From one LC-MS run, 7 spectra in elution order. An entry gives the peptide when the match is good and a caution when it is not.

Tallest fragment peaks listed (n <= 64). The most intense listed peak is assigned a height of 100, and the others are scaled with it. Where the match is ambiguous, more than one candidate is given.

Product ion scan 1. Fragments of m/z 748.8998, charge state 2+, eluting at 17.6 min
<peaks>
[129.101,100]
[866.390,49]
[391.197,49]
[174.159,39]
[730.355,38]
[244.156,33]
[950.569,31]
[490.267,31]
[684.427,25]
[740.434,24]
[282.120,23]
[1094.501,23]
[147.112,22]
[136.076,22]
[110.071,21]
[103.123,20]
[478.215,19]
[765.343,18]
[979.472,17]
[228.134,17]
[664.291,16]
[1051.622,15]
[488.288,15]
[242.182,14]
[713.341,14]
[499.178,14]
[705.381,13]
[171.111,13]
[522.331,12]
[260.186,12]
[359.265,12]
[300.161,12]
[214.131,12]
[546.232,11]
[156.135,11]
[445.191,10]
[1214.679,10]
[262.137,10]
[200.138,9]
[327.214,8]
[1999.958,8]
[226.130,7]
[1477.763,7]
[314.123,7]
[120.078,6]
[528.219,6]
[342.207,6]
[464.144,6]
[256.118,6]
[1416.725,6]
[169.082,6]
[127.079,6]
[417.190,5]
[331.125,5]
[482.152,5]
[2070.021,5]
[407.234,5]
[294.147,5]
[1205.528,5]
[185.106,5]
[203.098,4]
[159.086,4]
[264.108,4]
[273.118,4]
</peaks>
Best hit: SGHYTPIPAGASPLK isolated at M+1
Certainty: 90%
Precursor neutral mass: 1495.785 Da (M+1 peak)
Marked peaks:
<peaks>
[129.101,100] = y1-H2O+
[866.390,49] = none
[391.197,49] = none
[174.159,39] = none
[730.355,38] = none
[244.156,33] = none
[950.569,31] = y10+
[490.267,31] = none
[684.427,25] = none
[740.434,24] = y8+
[282.120,23] = b3+
[1094.501,23] = none
[147.112,22] = y1+
[136.076,22] = Y immonium
[110.071,21] = H immonium
[103.123,20] = none
[478.215,19] = none
[765.343,18] = none
[979.472,17] = none
[228.134,17] = none
[664.291,16] = none
[1051.622,15] = y11+
[488.288,15] = none
[242.182,14] = none
[713.341,14] = none
[499.178,14] = none
[705.381,13] = none
[171.111,13] = none
[522.331,12] = none
[260.186,12] = none
[359.265,12] = none
[300.161,12] = none
[214.131,12] = none
[546.232,11] = b5+
[156.135,11] = none
[445.191,10] = b4+
[1214.679,10] = y12+
[262.137,10] = none
[200.138,9] = none
[327.214,8] = none
[1999.958,8] = none
[226.130,7] = none
[1477.763,7] = none
[314.123,7] = none
[120.078,6] = none
[528.219,6] = b5-H2O+
[342.207,6] = none
[464.144,6] = none
[256.118,6] = none
[1416.725,6] = none
[169.082,6] = none
[127.079,6] = none
[417.190,5] = a4+
[331.125,5] = none
[482.152,5] = none
[2070.021,5] = none
[407.234,5] = none
[294.147,5] = none
[1205.528,5] = none
[185.106,5] = none
[203.098,4] = none
[159.086,4] = none
[264.108,4] = b3-H2O+
[273.118,4] = none
</peaks>

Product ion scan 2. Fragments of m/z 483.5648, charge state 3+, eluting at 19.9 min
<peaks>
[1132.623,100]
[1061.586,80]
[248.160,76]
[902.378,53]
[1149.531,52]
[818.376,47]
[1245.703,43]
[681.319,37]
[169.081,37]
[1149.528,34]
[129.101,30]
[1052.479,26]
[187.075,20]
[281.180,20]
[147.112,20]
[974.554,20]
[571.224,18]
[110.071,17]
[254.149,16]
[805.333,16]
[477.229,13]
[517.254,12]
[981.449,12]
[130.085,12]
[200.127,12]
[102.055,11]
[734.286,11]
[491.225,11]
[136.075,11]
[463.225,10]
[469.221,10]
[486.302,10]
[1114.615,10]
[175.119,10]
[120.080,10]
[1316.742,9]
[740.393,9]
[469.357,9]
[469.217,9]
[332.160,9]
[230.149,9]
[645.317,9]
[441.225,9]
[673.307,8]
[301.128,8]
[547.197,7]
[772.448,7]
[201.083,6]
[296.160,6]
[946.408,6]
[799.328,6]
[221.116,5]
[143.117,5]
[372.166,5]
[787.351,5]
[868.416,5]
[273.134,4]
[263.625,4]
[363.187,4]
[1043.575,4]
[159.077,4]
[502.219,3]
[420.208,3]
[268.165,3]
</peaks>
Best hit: EGIPAYHGFGGN(deam)TK
Certainty: 99%
Precursor neutral mass: 1447.673 Da
Marked peaks:
<peaks>
[1132.623,100] = none
[1061.586,80] = none
[248.160,76] = y2+
[902.378,53] = none
[1149.531,52] = y11+
[818.376,47] = y8+
[1245.703,43] = none
[681.319,37] = y7+
[169.081,37] = none
[1149.528,34] = none
[129.101,30] = y1-H2O+
[1052.479,26] = y10+
[187.075,20] = none
[281.180,20] = none
[147.112,20] = y1+
[974.554,20] = none
[571.224,18] = none
[110.071,17] = H immonium
[254.149,16] = none
[805.333,16] = none
[477.229,13] = y5+
[517.254,12] = none
[981.449,12] = y9+
[130.085,12] = y1-NH3+
[200.127,12] = none
[102.055,11] = a1+
[734.286,11] = none
[491.225,11] = y9++
[136.075,11] = Y immonium
[463.225,10] = none
[469.221,10] = none
[486.302,10] = none
[1114.615,10] = none
[175.119,10] = none
[120.080,10] = F immonium
[1316.742,9] = none
[740.393,9] = none
[469.357,9] = none
[469.217,9] = internal-PAYH
[332.160,9] = y7-H2O++
[230.149,9] = y2-H2O+
[645.317,9] = none
[441.225,9] = none
[673.307,8] = internal-PAYHGF
[301.128,8] = none
[547.197,7] = none
[772.448,7] = none
[201.083,6] = none
[296.160,6] = none
[946.408,6] = none
[799.328,6] = none
[221.116,5] = none
[143.117,5] = none
[372.166,5] = internal-AYH
[787.351,5] = none
[868.416,5] = none
[273.134,4] = none
[263.625,4] = none
[363.187,4] = y3+
[1043.575,4] = none
[159.077,4] = a2+
[502.219,3] = none
[420.208,3] = y4+
[268.165,3] = internal-GIP
</peaks>

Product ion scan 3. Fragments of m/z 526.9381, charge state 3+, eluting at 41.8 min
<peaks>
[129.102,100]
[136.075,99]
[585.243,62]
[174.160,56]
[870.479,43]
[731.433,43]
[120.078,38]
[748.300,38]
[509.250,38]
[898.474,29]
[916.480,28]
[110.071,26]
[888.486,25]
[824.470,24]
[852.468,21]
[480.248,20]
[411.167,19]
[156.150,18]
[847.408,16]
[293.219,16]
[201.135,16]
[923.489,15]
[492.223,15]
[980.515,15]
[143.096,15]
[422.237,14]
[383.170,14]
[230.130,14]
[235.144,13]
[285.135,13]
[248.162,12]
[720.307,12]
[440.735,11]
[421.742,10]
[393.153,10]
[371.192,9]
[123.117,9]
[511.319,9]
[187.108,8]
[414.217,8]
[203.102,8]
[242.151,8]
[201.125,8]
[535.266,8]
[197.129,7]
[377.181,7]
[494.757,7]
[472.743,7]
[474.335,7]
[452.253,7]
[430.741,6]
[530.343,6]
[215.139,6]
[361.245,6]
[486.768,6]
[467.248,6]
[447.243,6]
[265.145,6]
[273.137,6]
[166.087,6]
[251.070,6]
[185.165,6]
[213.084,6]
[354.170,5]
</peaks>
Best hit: HFGENYVQELITK isolated at M+1
Certainty: 99%
Precursor neutral mass: 1577.792 Da (M+1 peak)
Marked peaks:
<peaks>
[129.102,100] = y1-H2O+
[136.075,99] = Y immonium
[585.243,62] = b5+
[174.160,56] = none
[870.479,43] = none
[731.433,43] = y6+
[120.078,38] = none
[748.300,38] = b6+
[509.250,38] = none
[898.474,29] = none
[916.480,28] = none
[110.071,26] = H immonium
[888.486,25] = none
[824.470,24] = none
[852.468,21] = none
[480.248,20] = none
[411.167,19] = none
[156.150,18] = none
[847.408,16] = none
[293.219,16] = none
[201.135,16] = none
[923.489,15] = none
[492.223,15] = none
[980.515,15] = none
[143.096,15] = none
[422.237,14] = none
[383.170,14] = none
[230.130,14] = none
[235.144,13] = none
[285.135,13] = b2+
[248.162,12] = y2+
[720.307,12] = a6+
[440.735,11] = none
[421.742,10] = none
[393.153,10] = none
[371.192,9] = internal-QEL
[123.117,9] = none
[511.319,9] = none
[187.108,8] = none
[414.217,8] = none
[203.102,8] = none
[242.151,8] = none
[201.125,8] = none
[535.266,8] = none
[197.129,7] = none
[377.181,7] = internal-NYV
[494.757,7] = none
[472.743,7] = none
[474.335,7] = y4+
[452.253,7] = none
[430.741,6] = none
[530.343,6] = none
[215.139,6] = none
[361.245,6] = y3+
[486.768,6] = none
[467.248,6] = none
[447.243,6] = none
[265.145,6] = none
[273.137,6] = none
[166.087,6] = none
[251.070,6] = none
[185.165,6] = none
[213.084,6] = none
[354.170,5] = none
</peaks>

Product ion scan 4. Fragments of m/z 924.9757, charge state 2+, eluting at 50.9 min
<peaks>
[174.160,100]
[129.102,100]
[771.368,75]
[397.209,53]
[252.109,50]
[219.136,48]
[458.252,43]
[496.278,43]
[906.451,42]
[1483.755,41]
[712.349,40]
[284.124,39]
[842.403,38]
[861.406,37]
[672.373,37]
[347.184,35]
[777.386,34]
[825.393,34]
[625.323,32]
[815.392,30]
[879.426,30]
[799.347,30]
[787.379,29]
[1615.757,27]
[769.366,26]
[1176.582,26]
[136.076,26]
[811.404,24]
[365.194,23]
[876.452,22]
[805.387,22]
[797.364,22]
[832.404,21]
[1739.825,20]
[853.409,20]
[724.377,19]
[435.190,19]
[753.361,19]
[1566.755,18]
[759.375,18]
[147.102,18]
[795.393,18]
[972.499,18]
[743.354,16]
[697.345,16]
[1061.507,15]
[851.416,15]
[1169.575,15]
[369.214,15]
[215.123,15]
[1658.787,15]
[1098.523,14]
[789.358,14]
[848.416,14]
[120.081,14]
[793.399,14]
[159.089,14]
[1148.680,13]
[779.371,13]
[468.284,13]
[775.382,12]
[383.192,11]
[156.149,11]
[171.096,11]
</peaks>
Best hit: HNLPDTVVWNPWIEK isolated at M+1
Certainty: 85%
Precursor neutral mass: 1847.937 Da (M+1 peak)
Marked peaks:
<peaks>
[174.160,100] = none
[129.102,100] = y1-H2O+
[771.368,75] = none
[397.209,53] = none
[252.109,50] = b2+
[219.136,48] = none
[458.252,43] = none
[496.278,43] = none
[906.451,42] = none
[1483.755,41] = y12+
[712.349,40] = none
[284.124,39] = none
[842.403,38] = b14-H2O++
[861.406,37] = none
[672.373,37] = y5+
[347.184,35] = b3-H2O+
[777.386,34] = b7+
[825.393,34] = none
[625.323,32] = none
[815.392,30] = none
[879.426,30] = none
[799.347,30] = none
[787.379,29] = none
[1615.757,27] = none
[769.366,26] = none
[1176.582,26] = b10+
[136.076,26] = none
[811.404,24] = none
[365.194,23] = b3+
[876.452,22] = b8+
[805.387,22] = none
[797.364,22] = none
[832.404,21] = none
[1739.825,20] = none
[853.409,20] = none
[724.377,19] = none
[435.190,19] = none
[753.361,19] = none
[1566.755,18] = none
[759.375,18] = b7-H2O+
[147.102,18] = none
[795.393,18] = none
[972.499,18] = y7+
[743.354,16] = none
[697.345,16] = none
[1061.507,15] = none
[851.416,15] = b14++
[1169.575,15] = none
[369.214,15] = none
[215.123,15] = none
[1658.787,15] = none
[1098.523,14] = none
[789.358,14] = none
[848.416,14] = none
[120.081,14] = none
[793.399,14] = none
[159.089,14] = none
[1148.680,13] = none
[779.371,13] = none
[468.284,13] = none
[775.382,12] = none
[383.192,11] = none
[156.149,11] = none
[171.096,11] = none
</peaks>

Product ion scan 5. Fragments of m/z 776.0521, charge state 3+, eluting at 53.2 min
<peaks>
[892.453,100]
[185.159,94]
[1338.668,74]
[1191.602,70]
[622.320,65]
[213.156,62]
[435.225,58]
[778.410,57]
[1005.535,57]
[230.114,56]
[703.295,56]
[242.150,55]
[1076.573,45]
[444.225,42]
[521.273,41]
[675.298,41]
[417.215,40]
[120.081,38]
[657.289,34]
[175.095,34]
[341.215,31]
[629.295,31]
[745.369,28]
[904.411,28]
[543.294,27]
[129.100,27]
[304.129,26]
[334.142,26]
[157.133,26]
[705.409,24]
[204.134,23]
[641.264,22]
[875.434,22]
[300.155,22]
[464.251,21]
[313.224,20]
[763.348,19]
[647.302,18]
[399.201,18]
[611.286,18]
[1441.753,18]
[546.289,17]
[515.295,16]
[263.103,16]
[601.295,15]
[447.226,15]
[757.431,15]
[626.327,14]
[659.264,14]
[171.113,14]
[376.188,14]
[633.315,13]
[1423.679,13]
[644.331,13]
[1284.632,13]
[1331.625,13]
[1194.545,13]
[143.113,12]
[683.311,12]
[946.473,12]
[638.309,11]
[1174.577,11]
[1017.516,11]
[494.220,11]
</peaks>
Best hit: LADLVDEHAETLAAIESLDNGK isolated at M+2
Certainty: 75%
Precursor neutral mass: 2325.134 Da (M+2 peak)
Marked peaks:
<peaks>
[892.453,100] = none
[185.159,94] = none
[1338.668,74] = none
[1191.602,70] = none
[622.320,65] = none
[213.156,62] = none
[435.225,58] = none
[778.410,57] = none
[1005.535,57] = none
[230.114,56] = none
[703.295,56] = none
[242.150,55] = none
[1076.573,45] = none
[444.225,42] = none
[521.273,41] = none
[675.298,41] = none
[417.215,40] = none
[120.081,38] = none
[657.289,34] = none
[175.095,34] = none
[341.215,31] = none
[629.295,31] = none
[745.369,28] = none
[904.411,28] = none
[543.294,27] = none
[129.100,27] = y1-H2O+
[304.129,26] = none
[334.142,26] = none
[157.133,26] = a2+
[705.409,24] = none
[204.134,23] = y2+
[641.264,22] = none
[875.434,22] = y8+
[300.155,22] = b3+
[464.251,21] = none
[313.224,20] = none
[763.348,19] = none
[647.302,18] = none
[399.201,18] = none
[611.286,18] = none
[1441.753,18] = none
[546.289,17] = y5+
[515.295,16] = none
[263.103,16] = none
[601.295,15] = none
[447.226,15] = b8++
[757.431,15] = none
[626.327,14] = none
[659.264,14] = none
[171.113,14] = none
[376.188,14] = none
[633.315,13] = y6+
[1423.679,13] = none
[644.331,13] = none
[1284.632,13] = none
[1331.625,13] = none
[1194.545,13] = b11+
[143.113,12] = none
[683.311,12] = none
[946.473,12] = y9+
[638.309,11] = none
[1174.577,11] = none
[1017.516,11] = y10+
[494.220,11] = none
</peaks>

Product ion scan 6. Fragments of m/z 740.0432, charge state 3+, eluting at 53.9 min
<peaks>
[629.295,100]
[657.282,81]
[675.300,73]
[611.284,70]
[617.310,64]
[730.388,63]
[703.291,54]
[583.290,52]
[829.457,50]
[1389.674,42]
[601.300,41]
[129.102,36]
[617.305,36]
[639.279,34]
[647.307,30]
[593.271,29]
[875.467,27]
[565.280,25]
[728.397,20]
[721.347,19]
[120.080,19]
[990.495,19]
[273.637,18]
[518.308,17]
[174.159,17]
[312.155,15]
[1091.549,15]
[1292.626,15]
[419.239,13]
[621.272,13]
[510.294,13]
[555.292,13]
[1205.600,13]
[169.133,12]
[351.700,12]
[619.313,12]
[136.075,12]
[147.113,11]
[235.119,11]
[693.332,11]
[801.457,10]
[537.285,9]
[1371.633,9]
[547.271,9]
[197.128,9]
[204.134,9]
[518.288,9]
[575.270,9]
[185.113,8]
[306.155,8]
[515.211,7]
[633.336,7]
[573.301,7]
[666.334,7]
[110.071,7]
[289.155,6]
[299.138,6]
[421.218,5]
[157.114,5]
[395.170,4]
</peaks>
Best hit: PVDPHAIVPSNTDFAFSLYK
Certainty: 99%
Precursor neutral mass: 2217.108 Da
Termini: one end was not made by the enzyme
Marked peaks:
<peaks>
[629.295,100] = none
[657.282,81] = none
[675.300,73] = none
[611.284,70] = none
[617.310,64] = none
[730.388,63] = b7+
[703.291,54] = none
[583.290,52] = none
[829.457,50] = b8+
[1389.674,42] = y12+
[601.300,41] = none
[129.102,36] = y1-H2O+
[617.305,36] = b6+
[639.279,34] = none
[647.307,30] = none
[593.271,29] = none
[875.467,27] = y7+
[565.280,25] = none
[728.397,20] = y6+
[721.347,19] = none
[120.080,19] = F immonium
[990.495,19] = y8+
[273.637,18] = b5++
[518.308,17] = internal-PHAIV
[174.159,17] = none
[312.155,15] = b3+
[1091.549,15] = y9+
[1292.626,15] = y11+
[419.239,13] = internal-PHAI
[621.272,13] = none
[510.294,13] = y4+
[555.292,13] = b11-H2O++
[1205.600,13] = none
[169.133,12] = a2+
[351.700,12] = none
[619.313,12] = none
[136.075,12] = Y immonium
[147.113,11] = y1+
[235.119,11] = none
[693.332,11] = none
[801.457,10] = a8+
[537.285,9] = none
[1371.633,9] = none
[547.271,9] = none
[197.128,9] = b2+
[204.134,9] = none
[518.288,9] = none
[575.270,9] = none
[185.113,8] = none
[306.155,8] = internal-PHA
[515.211,7] = internal-PSNTD
[633.336,7] = none
[573.301,7] = none
[666.334,7] = none
[110.071,7] = H immonium
[289.155,6] = none
[299.138,6] = internal-PSN
[421.218,5] = none
[157.114,5] = none
[395.170,4] = none
</peaks>

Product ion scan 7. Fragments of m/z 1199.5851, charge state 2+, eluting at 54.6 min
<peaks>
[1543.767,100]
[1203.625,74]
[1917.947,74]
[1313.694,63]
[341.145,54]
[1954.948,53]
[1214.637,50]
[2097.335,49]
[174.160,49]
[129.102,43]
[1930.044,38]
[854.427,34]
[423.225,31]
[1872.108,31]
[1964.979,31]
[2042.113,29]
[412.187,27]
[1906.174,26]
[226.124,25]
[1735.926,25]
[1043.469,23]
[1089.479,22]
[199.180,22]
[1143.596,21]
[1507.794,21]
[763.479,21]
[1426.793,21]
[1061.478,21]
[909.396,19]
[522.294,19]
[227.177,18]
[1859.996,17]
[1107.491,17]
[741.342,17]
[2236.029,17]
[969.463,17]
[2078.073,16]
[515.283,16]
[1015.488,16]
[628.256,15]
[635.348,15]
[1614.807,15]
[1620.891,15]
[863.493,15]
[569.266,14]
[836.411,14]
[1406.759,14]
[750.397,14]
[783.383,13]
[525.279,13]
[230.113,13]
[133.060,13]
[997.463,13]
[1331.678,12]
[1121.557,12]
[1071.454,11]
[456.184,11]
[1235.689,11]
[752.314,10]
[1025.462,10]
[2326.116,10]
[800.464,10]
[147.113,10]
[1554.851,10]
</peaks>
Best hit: LITDPQDAPDQPQDLDIVFEK isolated at M+1
Certainty: 90%
Precursor neutral mass: 2397.156 Da (M+1 peak)
Marked peaks:
<peaks>
[1543.767,100] = y13+
[1203.625,74] = y10+
[1917.947,74] = none
[1313.694,63] = y11-H2O+
[341.145,54] = internal-DPQ
[1954.948,53] = y17+
[1214.637,50] = none
[2097.335,49] = none
[174.160,49] = none
[129.102,43] = y1-H2O+
[1930.044,38] = none
[854.427,34] = b8+
[423.225,31] = y3+
[1872.108,31] = none
[1964.979,31] = none
[2042.113,29] = none
[412.187,27] = none
[1906.174,26] = none
[226.124,25] = none
[1735.926,25] = none
[1043.469,23] = none
[1089.479,22] = none
[199.180,22] = a2+
[1143.596,21] = none
[1507.794,21] = none
[763.479,21] = none
[1426.793,21] = none
[1061.478,21] = none
[909.396,19] = none
[522.294,19] = y4+
[227.177,18] = b2+
[1859.996,17] = none
[1107.491,17] = none
[741.342,17] = none
[2236.029,17] = none
[969.463,17] = y17-NH3++
[2078.073,16] = none
[515.283,16] = none
[1015.488,16] = none
[628.256,15] = none
[635.348,15] = none
[1614.807,15] = y14+
[1620.891,15] = none
[863.493,15] = y7+
[569.266,14] = none
[836.411,14] = b8-H2O+
[1406.759,14] = none
[750.397,14] = y6+
[783.383,13] = b7+
[525.279,13] = none
[230.113,13] = none
[133.060,13] = none
[997.463,13] = none
[1331.678,12] = y11+
[1121.557,12] = none
[1071.454,11] = none
[456.184,11] = none
[1235.689,11] = none
[752.314,10] = none
[1025.462,10] = none
[2326.116,10] = none
[800.464,10] = none
[147.113,10] = y1+
[1554.851,10] = none
</peaks>

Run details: The digest was prepared with trypsin.